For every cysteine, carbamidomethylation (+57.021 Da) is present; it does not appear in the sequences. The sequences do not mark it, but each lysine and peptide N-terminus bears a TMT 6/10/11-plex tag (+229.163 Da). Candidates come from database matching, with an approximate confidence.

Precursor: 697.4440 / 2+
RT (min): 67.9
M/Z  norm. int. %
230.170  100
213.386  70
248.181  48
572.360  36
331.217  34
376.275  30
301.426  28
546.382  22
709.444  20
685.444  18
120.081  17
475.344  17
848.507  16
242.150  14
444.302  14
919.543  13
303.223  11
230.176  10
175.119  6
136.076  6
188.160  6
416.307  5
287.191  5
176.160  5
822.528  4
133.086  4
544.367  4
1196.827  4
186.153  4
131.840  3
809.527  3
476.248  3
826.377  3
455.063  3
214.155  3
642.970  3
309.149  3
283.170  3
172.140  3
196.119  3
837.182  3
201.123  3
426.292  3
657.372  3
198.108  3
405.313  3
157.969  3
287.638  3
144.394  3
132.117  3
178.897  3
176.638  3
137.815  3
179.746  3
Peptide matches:
  TIQLYAVK (confidence 99%)
Modified residues: only the fixed ones | Precursor error: -0.8 ppm | Bonds covered: 7 of 7 | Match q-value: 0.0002 | Protein: Conserved oligomeric Golgi complex subunit 5 (Cog5, Q8C0L8) | Position in protein: 514-521
Interpreted peaks: tag ion at 230.17, b3+ at 572.36, b1+ at 331.22, y1+ at 376.28, y3+ at 546.38, y4+ at 709.44, b4+ at 685.44, y2+ at 475.34, b5+ at 848.51, b2+ at 444.30, b6+ at 919.54, a1+ at 303.22, Imm-Y at 136.08, a2+ at 416.31, y5+ at 822.53, a3+ at 544.37, int QLYA at 476.25, b2-H2O+ at 426.29

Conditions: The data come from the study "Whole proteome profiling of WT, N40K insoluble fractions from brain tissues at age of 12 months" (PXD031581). Source species: Mus musculus. Sample details: run type: fraction series; material: hippocampus; time: 12 months of age; extract: RIPA-insoluble fraction (8 M urea, 2% SDS); tmt mix: wild type and N40K transgenic; fraction: 30. Proteins were digested with trypsin. The mass spectrometer used was Q Exactive HF, with HCD as the fragmentation method.